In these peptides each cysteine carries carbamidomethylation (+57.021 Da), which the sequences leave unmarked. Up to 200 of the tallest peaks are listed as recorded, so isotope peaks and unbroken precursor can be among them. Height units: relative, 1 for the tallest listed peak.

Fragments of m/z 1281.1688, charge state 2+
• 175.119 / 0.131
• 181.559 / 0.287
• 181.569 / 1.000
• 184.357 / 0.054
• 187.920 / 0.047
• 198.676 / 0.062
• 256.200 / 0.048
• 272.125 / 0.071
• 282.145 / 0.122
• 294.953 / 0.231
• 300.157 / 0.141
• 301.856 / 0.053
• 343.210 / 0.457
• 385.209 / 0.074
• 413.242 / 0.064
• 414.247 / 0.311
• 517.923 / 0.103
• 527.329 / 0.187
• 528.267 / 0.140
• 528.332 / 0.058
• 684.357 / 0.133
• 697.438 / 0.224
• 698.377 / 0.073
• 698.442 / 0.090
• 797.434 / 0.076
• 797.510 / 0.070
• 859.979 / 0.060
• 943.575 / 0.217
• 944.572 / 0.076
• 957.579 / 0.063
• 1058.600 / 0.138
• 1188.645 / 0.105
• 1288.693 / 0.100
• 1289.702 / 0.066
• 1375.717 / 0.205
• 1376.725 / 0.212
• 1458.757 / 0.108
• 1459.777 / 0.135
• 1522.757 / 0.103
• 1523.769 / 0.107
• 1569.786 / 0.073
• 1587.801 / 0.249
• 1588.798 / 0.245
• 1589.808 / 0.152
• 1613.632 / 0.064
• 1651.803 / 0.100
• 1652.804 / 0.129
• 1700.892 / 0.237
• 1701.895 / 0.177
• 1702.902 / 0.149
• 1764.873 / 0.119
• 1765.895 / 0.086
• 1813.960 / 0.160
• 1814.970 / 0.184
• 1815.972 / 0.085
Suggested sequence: GVDLEK[+42.0106]LLEM[+15.9949]STEDFVK[+42.0106]LAPAR
ID confidence: good, 90%
Modified residues: acetylation on K6, oxidation on M10 and acetylation on K17
Elemental formula: C113H185N27O38S
Monoisotopic mass: 2560.3095 Da
Error: +5.3 ppm
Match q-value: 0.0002
Protein: Small ribosomal subunit protein uS19 (RPS15, Q01855)
Protein positions: 19-40
Precursor neutral mass: 2560.323 Da
Peak assignments: {"343.21": "y3", "414.25": "y4", "1587.80": "y14-CH4SO", "1588.80": "y14-CH4SO M+1", "1700.89": "y15-CH4SO", "697.44": "y6", "943.58": "y8", "1376.73": "y12 M+1", "1375.72": "y12", "527.33": "y5", "1701.90": "y15-CH4SO M+1", "1589.81": "y14-CH4SO M+2", "1702.90": "y15-CH4SO M+2", "528.27": "internal DLEK[+42.0106]", "1058.60": "y9", "684.36": "b6", "175.12": "y1", "1652.80": "y14 M+1", "1764.87": "y15", "1458.76": "y13-CH4SO", "1523.77": "y13 M+1", "1522.76": "y13", "1288.69": "y11", "1651.80": "y14", "698.44": "y6 M+1", "944.57": "y8 M+1", "797.43": "b7", "385.21": "b4", "272.13": "b3", "1289.70": "y11 M+1", "413.24": "internal LEK[+42.0106]", "528.33": "y5 M+1"}

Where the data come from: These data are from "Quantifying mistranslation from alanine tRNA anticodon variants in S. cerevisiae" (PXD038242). The material is from Saccharomyces cerevisiae. Sample conditions: material: cells; medium: medium lacking leucine and uracil. The proteins were cleaved with trypsin. Note that the data were acquired on Orbitrap Eclipse with HCD fragmentation.